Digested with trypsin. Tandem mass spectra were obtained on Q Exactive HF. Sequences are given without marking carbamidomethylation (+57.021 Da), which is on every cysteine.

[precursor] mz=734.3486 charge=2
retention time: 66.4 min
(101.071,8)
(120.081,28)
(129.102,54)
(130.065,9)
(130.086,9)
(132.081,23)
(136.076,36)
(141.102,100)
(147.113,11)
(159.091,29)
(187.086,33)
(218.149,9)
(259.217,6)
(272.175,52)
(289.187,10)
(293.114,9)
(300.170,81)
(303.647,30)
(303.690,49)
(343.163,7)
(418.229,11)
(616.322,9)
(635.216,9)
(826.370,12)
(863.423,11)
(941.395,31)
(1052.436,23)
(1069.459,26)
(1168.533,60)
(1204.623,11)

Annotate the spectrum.
* 101.071 = Imm-Q
* 129.102 = y(1)-H2O
* 130.086 = y(1)-NH3
* 136.076 = Imm-Y
* 147.113 = y(1)
* 159.091 = Imm-W
* 218.149 = y(2)
* 272.175 = a(2)
* 289.187 = y(3)
* 293.114 = int YE
* 300.170 = b(2)
* 343.163 = int VQD
* 418.229 = y(4)
* 826.370 = y(7)
* 941.395 = y(8)
* 1052.436 = y(9)-NH3
* 1069.459 = y(9)
* 1168.533 = y(10)

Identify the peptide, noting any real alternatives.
{"LWVQDMNYEAAK": "99%"}